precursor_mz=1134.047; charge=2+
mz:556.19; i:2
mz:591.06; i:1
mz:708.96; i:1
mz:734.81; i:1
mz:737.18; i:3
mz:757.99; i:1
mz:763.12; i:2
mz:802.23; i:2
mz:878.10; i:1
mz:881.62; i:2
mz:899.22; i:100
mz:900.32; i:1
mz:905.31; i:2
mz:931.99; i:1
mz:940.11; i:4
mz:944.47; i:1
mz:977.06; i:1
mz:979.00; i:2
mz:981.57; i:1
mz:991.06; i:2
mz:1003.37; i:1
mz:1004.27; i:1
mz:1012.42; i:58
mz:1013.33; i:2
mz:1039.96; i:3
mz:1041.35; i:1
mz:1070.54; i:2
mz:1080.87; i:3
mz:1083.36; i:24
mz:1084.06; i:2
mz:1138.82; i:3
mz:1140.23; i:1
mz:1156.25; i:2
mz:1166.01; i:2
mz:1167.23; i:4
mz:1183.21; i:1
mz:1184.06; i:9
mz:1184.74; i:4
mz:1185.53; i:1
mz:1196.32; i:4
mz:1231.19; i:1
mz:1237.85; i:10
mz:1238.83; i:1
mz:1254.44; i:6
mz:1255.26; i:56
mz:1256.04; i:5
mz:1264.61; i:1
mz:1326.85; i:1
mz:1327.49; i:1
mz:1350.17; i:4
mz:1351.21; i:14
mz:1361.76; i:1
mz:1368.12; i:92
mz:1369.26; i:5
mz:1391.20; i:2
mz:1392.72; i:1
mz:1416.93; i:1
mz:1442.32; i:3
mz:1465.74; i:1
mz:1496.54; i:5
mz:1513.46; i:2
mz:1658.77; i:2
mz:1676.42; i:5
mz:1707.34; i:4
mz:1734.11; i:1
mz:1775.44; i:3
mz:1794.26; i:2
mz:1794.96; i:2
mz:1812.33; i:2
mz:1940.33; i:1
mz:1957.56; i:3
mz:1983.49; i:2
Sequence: NVDYVYADMLALPNQSYYK
Reliability: 0.99
Calculated monoisotopic mass: 2266.0616 Da
Bond coverage: 10 of 18
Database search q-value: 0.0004
Organism: Trichococcus patagoniensis
Neutral mass: 2266.079 Da
Residues the ladder does not order: N1-Y4, Y6-A7, P13-Q15, S16-Y17, Y18-K19
Assignments:
b(6)-NH3: 737.18
y(7): 899.22
y(7) isotope: 900.32
b(8): 940.11
y(8): 1012.42
y(8) isotope: 1013.33
y(9): 1083.36
a(10): 1156.25
b(10)-NH3: 1167.23
b(10): 1184.06
y(10): 1196.32
b(11): 1255.26
b(12)-H2O: 1350.17
b(12)-NH3: 1351.21
y(12): 1442.32
y(13)-NH3: 1496.54
y(14): 1676.42
b(15): 1707.34
y(15): 1775.44
b(17): 1957.56

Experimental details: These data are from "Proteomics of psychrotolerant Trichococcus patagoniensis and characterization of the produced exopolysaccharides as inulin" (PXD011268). The sample originates from Trichococcus patagoniensis. Recorded for this sample: strain: DSM 18806T; material: cells; treatment: growth at 30 °C; extract: French press lysate, in-gel tryptic digest; fraction: gel slice c. The protein sample was treated with trypsin for digestion. Peptides were fragmented with CID and the spectra were recorded on LTQ Orbitrap. Fragment masses are of low resolution, good to about 0.5 m/z.